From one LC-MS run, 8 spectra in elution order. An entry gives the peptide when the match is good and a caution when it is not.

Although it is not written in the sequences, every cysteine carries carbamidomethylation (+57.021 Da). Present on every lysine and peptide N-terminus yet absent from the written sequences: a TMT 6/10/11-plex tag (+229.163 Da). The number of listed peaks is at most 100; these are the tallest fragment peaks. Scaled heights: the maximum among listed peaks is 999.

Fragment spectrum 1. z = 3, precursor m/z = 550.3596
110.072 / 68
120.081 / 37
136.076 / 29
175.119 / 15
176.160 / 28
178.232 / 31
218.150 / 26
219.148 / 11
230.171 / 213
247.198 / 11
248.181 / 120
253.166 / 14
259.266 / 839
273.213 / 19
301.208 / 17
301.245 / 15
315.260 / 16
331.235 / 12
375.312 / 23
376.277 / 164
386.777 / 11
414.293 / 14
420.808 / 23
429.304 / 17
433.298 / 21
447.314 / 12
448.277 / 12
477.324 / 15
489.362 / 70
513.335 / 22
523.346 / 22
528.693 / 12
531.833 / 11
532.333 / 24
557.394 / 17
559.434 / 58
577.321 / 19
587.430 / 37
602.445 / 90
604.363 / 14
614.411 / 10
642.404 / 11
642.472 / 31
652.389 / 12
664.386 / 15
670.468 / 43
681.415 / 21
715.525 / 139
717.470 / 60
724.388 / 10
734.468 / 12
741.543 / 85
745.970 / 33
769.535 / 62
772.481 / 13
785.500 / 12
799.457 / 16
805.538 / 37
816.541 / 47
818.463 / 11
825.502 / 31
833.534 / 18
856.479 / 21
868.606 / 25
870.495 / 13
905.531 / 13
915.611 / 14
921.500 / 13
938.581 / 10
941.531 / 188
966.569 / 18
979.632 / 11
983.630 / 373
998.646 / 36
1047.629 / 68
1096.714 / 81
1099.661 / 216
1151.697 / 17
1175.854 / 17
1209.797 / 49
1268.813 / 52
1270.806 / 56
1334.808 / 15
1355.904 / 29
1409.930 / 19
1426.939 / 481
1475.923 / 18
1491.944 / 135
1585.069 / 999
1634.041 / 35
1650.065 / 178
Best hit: KM(ox)VVDILK 0.90
Modifications: oxidation on M2
Taxon: Bacillus subtilis
Fragment assignments: {"whole tag": 230.171, "y1": 376.277, "y2": 489.362, "a1": 559.434, "b1": 587.430, "y3": 602.445, "b2-CH4SO": 670.468, "y4": 717.470, "b2": 734.468, "b3-CH4SO": 769.535, "a3": 805.538, "y5": 816.541, "b3": 833.534, "b4-CH4SO": 868.606, "y6": 915.611, "b5-CH4SO": 983.630, "y7-CH4SO": 998.646, "b5": 1047.629, "b6-CH4SO": 1096.714, "b7-CH4SO": 1209.797}

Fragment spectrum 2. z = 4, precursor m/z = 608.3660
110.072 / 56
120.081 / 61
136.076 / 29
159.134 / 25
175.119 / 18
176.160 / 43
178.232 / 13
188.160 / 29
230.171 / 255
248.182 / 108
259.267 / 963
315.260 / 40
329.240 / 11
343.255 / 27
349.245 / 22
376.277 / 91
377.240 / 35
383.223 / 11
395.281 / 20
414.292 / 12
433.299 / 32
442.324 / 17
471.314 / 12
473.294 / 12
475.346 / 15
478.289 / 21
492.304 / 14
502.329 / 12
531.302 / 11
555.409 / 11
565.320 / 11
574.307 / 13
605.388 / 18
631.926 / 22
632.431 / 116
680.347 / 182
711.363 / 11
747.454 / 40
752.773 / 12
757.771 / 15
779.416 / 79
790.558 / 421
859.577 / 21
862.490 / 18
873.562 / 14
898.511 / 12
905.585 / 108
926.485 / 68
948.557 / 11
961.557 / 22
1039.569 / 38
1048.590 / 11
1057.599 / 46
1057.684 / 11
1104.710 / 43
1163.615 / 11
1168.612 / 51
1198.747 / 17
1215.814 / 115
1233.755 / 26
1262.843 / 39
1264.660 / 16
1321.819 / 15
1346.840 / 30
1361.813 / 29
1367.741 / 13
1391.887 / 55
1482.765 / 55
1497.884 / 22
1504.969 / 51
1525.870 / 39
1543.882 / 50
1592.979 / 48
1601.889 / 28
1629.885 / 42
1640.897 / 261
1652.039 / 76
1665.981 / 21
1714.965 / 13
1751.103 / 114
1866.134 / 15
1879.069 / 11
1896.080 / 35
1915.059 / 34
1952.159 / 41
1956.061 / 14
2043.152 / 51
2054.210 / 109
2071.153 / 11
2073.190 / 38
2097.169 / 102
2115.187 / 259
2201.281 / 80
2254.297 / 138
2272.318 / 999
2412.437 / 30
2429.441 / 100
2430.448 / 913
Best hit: FTSDVFLEKDGKK 0.99
Modifications: only the fixed ones
Taxon: Bacillus subtilis
Fragment assignments: {"Imm-F": 120.081, "whole tag": 230.171, "a1": 349.245, "y1": 376.277, "b1": 377.240, "b2": 478.289, "y7 3+": 502.329, "b3": 565.320, "y5 2+": 631.926, "b4": 680.347, "b5": 779.416, "y3": 790.558, "y4": 905.585, "b6": 926.485, "b7": 1039.569, "b8": 1168.612, "y5": 1262.843, "y6": 1391.887, "a9": 1497.884, "y7": 1504.969, "b9": 1525.870, "b10": 1640.897, "y8": 1652.039, "y9": 1751.103, "y10": 1866.134, "y12": 2054.210, "p": 2430.448}

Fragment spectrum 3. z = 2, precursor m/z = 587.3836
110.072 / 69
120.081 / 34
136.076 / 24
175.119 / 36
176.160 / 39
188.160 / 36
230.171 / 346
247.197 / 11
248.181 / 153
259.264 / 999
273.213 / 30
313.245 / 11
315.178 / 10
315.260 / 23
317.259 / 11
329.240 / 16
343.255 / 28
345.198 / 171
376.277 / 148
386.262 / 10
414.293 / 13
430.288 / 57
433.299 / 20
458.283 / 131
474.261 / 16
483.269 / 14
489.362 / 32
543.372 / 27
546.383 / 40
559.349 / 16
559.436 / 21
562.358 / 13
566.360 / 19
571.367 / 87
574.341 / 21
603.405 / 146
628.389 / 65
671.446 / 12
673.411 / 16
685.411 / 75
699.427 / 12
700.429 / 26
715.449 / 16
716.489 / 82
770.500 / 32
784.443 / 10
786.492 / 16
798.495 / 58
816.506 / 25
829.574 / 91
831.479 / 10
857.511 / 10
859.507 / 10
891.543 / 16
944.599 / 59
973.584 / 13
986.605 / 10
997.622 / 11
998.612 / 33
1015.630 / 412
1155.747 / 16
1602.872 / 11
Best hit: DLLGGLK 0.50; else DLIGGIK 0.50
Fragment assignments (top candidate): {"whole tag": 230.171, "b1": 345.198, "y1": 376.277, "a2": 430.288, "b2": 458.283, "y2": 489.362, "a3": 543.372, "y3": 546.383, "b3": 571.367, "y4": 603.405, "b4": 628.389, "b5": 685.411, "y5": 716.489, "a6": 770.500, "b6": 798.495, "y6": 829.574}

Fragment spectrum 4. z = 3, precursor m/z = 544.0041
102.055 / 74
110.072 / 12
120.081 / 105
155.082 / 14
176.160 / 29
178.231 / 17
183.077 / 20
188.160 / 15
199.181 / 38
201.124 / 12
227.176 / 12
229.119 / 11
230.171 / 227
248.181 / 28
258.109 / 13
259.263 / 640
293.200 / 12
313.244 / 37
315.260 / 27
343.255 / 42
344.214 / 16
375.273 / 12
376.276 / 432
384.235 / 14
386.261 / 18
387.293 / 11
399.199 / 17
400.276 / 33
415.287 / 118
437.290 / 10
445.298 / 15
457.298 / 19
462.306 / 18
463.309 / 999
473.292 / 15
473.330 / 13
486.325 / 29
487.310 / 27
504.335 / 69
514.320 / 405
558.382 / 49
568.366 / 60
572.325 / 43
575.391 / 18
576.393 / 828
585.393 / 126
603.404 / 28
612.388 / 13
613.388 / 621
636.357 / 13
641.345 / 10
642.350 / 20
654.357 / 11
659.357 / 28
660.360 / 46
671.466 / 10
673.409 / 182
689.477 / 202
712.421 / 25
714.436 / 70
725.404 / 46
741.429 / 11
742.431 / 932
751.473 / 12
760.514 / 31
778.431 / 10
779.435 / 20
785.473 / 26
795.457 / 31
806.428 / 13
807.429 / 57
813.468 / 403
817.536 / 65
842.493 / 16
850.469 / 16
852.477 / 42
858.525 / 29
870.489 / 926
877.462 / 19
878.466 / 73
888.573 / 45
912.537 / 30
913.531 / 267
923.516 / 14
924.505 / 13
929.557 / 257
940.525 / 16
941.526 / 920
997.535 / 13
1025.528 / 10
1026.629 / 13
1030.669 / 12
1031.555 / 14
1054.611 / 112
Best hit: LGNVEAGAILSK 0.99
Modifications: only the fixed ones
Taxon: Bacillus subtilis
Fragment assignments: {"Imm-E": 102.055, "internal IL-CO": 199.181, "internal LS": 201.124, "internal IL": 227.176, "internal VE": 229.119, "whole tag": 230.171, "internal EAG": 258.109, "a1": 315.260, "b1": 343.255, "y1": 376.276, "b2": 400.276, "y2-H2O": 445.298, "y2": 463.309, "a3": 486.325, "b3": 514.320, "y3-H2O": 558.382, "y3": 576.393, "a4": 585.393, "b4": 613.388, "y4-H2O": 671.466, "y4": 689.477, "a5": 714.436, "b5-NH3": 725.404, "b5": 742.431, "y5": 760.514, "a6": 785.473, "b6-H2O": 795.457, "b6": 813.468, "y6": 817.536, "a7": 842.493, "b7-H2O": 852.477, "b7": 870.489, "y7": 888.573, "a8": 913.531, "b8-H2O": 923.516, "b8-NH3": 924.505, "b8": 941.526, "b9": 1054.611}

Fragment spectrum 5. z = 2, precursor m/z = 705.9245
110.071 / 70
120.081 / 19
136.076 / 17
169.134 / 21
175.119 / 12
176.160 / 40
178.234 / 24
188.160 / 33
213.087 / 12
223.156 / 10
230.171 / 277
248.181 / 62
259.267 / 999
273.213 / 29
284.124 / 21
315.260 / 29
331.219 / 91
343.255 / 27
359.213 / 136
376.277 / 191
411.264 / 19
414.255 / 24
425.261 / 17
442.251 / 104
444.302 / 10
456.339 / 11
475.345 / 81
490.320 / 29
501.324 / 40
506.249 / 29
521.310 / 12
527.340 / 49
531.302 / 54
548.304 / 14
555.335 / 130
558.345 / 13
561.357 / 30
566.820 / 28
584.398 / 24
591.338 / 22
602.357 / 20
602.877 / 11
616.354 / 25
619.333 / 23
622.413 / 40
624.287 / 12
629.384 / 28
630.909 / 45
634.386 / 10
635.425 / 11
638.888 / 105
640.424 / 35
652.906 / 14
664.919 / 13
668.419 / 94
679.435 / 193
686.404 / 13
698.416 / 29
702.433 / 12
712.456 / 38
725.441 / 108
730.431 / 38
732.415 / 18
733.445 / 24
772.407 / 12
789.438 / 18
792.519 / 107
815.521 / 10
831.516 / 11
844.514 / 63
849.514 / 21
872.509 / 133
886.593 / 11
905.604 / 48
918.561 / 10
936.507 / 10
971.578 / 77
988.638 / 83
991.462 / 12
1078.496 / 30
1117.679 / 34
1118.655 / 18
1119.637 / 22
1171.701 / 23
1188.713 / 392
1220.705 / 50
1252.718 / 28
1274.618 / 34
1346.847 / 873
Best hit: EM(ox)LLGFVK 0.99
Modifications: oxidation on M2
Taxon: Bacillus subtilis
Fragment assignments: {"Imm-F": 120.081, "whole tag": 230.171, "a1": 331.219, "b1": 359.213, "y1": 376.277, "b2-CH4SO": 442.251, "y2": 475.345, "b2": 506.249, "b3-CH4SO": 555.335, "a3": 591.338, "b3": 619.333, "y3": 622.413, "b4-CH4SO": 668.419, "y4": 679.435, "b5-CH4SO": 725.441, "b4": 732.415, "b5": 789.438, "y5": 792.519, "b6-CH4SO": 872.509, "y6": 905.604, "b6": 936.507, "b7-CH4SO": 971.578, "y7-CH4SO": 988.638}
Probable co-eluting peptide: ITGQTIPVSGAYFNYTR/3 at m/z 706.38, with y1 175.119, b2 444.302, b3 501.324, b4 629.384, b5 730.431, y8 991.462, y9 1078.496, y11 1274.618

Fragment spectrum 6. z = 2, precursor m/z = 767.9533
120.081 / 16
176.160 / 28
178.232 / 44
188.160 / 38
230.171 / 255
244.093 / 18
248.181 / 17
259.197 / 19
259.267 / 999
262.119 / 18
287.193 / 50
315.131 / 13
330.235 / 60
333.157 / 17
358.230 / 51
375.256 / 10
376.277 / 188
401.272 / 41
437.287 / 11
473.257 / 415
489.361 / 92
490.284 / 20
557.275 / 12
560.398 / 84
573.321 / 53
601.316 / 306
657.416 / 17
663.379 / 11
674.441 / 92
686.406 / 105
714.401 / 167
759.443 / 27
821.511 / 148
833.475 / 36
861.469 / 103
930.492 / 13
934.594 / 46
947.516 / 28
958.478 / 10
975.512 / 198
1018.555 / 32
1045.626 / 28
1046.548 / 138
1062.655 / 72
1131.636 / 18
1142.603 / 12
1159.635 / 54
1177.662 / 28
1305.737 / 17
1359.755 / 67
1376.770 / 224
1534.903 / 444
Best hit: GADQIFNALK 0.99
Modifications: only the fixed ones
Taxon: Bacillus subtilis
Fragment assignments: {"Imm-F": 120.081, "whole tag": 230.171, "internal DQ": 244.093, "a1": 259.197, "internal FN": 262.119, "b1": 287.193, "internal ADQ": 315.131, "a2": 330.235, "internal FNA": 333.157, "b2": 358.230, "y1": 376.277, "b3": 473.257, "y2": 489.361, "y3": 560.398, "a4": 573.321, "b4": 601.316, "y4-NH3": 657.416, "y4": 674.441, "a5": 686.406, "b5": 714.401, "p-NH3 2+": 759.443, "y5": 821.511, "a6": 833.475, "b6": 861.469, "y6": 934.594, "a7": 947.516, "b7-NH3": 958.478, "b7": 975.512, "a8": 1018.555, "y7-NH3": 1045.626, "b8": 1046.548, "y7": 1062.655, "a9": 1131.636, "b9-NH3": 1142.603, "b9": 1159.635, "p": 1534.903}

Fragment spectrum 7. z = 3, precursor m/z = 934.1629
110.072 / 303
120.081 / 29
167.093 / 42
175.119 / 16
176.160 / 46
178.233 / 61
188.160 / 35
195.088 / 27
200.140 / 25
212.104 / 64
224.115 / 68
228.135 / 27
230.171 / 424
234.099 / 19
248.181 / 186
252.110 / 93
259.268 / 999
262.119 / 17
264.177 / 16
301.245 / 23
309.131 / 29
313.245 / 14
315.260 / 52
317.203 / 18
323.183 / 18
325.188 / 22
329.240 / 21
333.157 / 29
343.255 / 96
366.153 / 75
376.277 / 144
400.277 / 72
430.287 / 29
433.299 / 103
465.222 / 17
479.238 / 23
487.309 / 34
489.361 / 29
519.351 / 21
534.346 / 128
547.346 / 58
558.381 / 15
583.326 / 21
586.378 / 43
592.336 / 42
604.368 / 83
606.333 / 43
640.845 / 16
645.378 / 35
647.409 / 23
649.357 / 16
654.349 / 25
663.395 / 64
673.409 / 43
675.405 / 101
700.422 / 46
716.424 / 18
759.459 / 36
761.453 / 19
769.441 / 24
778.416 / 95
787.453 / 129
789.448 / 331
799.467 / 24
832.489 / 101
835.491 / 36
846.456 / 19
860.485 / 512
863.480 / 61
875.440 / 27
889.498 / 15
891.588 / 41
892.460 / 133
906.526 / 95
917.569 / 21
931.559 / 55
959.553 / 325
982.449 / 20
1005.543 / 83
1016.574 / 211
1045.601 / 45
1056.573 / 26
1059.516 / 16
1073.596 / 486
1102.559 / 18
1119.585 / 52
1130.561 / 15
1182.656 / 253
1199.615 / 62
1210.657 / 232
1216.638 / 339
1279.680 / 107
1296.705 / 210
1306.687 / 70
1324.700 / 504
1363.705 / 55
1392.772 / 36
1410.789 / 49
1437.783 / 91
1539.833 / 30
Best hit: IGFGANAVGGHNLFPNLNDETGK 0.99
Modifications: only the fixed ones
Taxon: Bacillus subtilis
Fragment assignments: {"Imm-H": 110.072, "Imm-F": 120.081, "internal GH-CO": 167.093, "internal GH": 195.088, "internal NL-CO": 200.140, "internal PN": 212.104, "internal HN-CO": 224.115, "internal NL": 228.135, "whole tag": 230.171, "internal HN": 252.110, "internal GFG": 262.119, "internal GHN": 309.131, "a1": 315.260, "internal PNL": 325.188, "internal GFGA": 333.157, "b1": 343.255, "internal GGHN": 366.153, "y1": 376.277, "b2": 400.277, "y2": 433.299, "a3": 519.351, "y3": 534.346, "b3": 547.346, "b4": 604.368, "y4-H2O": 645.378, "a5": 647.409, "y4": 663.395, "b5": 675.405, "a6": 761.453, "y5": 778.416, "b6": 789.448, "a7": 832.489, "b7": 860.485, "y6-NH3": 875.440, "y6": 892.460, "a8": 931.559, "b8": 959.553, "y7": 1005.543, "b9": 1016.574, "a10": 1045.601, "b10-NH3": 1056.573, "b10": 1073.596, "y8-NH3": 1102.559, "y8": 1119.585, "a11": 1182.656, "y9-NH3": 1199.615, "b11": 1210.657, "y9": 1216.638, "a12": 1296.705, "b12-H2O": 1306.687, "b12": 1324.700, "y10": 1363.705, "b13": 1437.783}

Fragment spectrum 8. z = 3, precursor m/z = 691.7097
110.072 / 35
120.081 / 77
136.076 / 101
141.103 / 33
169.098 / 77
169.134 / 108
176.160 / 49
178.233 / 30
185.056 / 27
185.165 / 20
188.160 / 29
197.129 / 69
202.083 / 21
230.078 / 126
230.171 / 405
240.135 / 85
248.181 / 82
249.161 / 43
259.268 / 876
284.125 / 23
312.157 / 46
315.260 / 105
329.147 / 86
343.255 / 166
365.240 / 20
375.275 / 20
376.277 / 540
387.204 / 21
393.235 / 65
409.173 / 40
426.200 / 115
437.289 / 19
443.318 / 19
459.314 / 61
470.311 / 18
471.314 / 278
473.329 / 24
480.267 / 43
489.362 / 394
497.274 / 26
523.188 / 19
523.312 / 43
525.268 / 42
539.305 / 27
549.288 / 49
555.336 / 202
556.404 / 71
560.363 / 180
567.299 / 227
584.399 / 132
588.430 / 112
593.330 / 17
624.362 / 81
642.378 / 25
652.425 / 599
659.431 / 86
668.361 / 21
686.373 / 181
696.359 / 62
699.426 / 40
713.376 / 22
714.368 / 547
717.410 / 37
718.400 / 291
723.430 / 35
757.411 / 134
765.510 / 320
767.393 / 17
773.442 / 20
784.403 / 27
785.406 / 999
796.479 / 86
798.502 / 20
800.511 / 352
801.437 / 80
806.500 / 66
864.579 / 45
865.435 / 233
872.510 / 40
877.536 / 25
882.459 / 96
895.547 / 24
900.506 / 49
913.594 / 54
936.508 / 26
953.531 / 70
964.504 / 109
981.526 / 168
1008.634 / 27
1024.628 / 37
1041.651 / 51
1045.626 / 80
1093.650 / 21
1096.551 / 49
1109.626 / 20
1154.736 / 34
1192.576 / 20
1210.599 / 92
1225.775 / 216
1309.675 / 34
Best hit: LPDYM(ox)VPAAFVTM(ox)K 0.99
Modifications: oxidation on M5 and oxidation on M13
Taxon: Bacillus subtilis
Fragment assignments: {"Imm-F": 120.081, "Imm-Y": 136.076, "whole tag": 230.171, "a1": 315.260, "b1": 343.255, "y1": 376.277, "y2-CH4SO": 459.314, "y2": 523.312, "b3": 555.336, "y3-CH4SO": 560.363, "y3": 624.362, "y4-CH4SO": 659.431, "b4": 718.400, "y4": 723.430, "b5-CH4SO": 801.437, "y5-CH4SO": 806.500, "b5": 865.435, "y6-CH4SO": 877.536, "b6-CH4SO": 900.506, "a6": 936.508, "b6": 964.504, "y8-CH4SO": 1045.626, "y8": 1109.626}

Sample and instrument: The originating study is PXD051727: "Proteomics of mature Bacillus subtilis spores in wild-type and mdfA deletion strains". Species sampled: Bacillus subtilis PY79. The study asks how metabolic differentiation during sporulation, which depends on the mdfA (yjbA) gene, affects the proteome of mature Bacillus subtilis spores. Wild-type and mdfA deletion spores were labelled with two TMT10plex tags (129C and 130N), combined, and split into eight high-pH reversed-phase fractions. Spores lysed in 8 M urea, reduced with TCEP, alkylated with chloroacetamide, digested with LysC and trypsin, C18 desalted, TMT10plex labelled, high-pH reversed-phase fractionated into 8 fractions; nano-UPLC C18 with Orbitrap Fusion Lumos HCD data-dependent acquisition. Recorded for this sample: strain: PY79; material: mature spores; extract: high pH reversed-phase peptide fraction; fraction: 6. The proteins were cleaved with trypsin.